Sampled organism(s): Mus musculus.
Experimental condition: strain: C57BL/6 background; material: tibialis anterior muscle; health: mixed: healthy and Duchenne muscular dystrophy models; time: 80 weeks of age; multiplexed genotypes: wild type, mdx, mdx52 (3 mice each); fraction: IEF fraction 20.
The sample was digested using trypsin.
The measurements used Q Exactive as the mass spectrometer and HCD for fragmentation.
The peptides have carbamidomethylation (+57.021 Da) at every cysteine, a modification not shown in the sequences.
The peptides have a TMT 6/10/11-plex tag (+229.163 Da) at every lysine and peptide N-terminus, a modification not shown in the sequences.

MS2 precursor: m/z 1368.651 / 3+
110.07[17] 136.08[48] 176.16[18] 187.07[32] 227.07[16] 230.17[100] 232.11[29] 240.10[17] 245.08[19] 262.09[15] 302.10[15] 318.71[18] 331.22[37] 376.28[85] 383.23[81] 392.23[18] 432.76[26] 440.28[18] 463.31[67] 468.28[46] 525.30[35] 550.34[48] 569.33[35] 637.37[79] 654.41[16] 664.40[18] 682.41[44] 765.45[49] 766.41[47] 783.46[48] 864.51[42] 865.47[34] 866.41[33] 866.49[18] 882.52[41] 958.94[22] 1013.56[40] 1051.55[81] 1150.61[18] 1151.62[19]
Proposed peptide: THTLTVMTDEQEDEGVYTCVATNEVGEVESSSK
Probability: 0.99
Modified residues: only the fixed ones | Chemical formula: C165[13C]8H277N41[15N]2O67S2 | Monoisotopic mass: 4102.9240 Da | Bonds covered: 15 of 32 | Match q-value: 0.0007 | Precursor neutral mass: 4102.931 Da
Ion assignments: 376.28 [y1], 463.31 [y2], 550.34 [y3], 637.37 [y4], 766.41 [y5], 1051.55 [y8], 1150.61 [y9], 331.22 [b1], 468.28 [b2], 569.33 [b3], 682.41 [b4], 783.46 [b5], 392.23 [b5^2], 882.52 [b6], 1013.56 [b7], 958.94 [b15^2], 664.40 [b4-H2O], 765.45 [b5-H2O], 383.23 [b5-H2O^2], 864.51 [b6-H2O], 432.76 [b6-H2O^2], 440.28 [a2], 654.41 [a4], 187.07 [internal EG], 227.07 [internal DE-H2O], 245.08 [internal DE], 262.09 [internal TC], 302.10 [internal DEG], 110.07 [H immonium], 136.08 [Y immonium], 230.17 [tag ion], 1151.62 [y9 13C]